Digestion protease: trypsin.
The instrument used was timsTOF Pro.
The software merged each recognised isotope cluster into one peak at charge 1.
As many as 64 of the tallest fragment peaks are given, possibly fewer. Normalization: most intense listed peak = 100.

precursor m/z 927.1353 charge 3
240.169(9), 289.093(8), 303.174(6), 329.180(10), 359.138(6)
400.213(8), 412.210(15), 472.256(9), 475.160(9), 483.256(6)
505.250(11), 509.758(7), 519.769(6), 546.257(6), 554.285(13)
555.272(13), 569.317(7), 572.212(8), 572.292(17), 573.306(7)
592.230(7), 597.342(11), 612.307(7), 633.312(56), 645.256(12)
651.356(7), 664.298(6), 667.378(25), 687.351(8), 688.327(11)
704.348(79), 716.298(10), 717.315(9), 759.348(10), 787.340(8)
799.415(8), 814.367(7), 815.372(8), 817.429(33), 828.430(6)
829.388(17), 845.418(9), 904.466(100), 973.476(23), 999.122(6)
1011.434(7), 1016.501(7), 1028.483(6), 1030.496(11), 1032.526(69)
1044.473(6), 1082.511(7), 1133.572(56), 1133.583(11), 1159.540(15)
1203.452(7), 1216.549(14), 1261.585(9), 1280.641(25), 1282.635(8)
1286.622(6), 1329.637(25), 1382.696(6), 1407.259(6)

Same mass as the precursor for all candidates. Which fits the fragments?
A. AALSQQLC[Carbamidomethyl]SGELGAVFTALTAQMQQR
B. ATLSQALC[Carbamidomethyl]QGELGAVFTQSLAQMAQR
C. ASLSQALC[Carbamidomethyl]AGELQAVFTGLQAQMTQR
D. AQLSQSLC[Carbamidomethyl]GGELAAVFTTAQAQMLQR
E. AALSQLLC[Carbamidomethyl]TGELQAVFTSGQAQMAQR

Answer B: ATLSQALC[Carbamidomethyl]QGELGAVFTQSLAQMAQR.

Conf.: 99%
Labelled peaks:
303.174 → y2
505.250 → y4
633.312 → y5
704.348 → y6
817.429 → y7
904.466 → y8
1032.526 → y9
1133.572 → y10
1280.641 → y11
845.418 → b8
973.476 → b9
1030.496 → b10
1159.540 → b11
1329.637 → b13
483.256 → b5-H2O
555.272 → b6-NH3
667.378 → b7-H2O
329.180 → internal-LSQ
475.160 → internal-C[Carbamidomethyl]QGE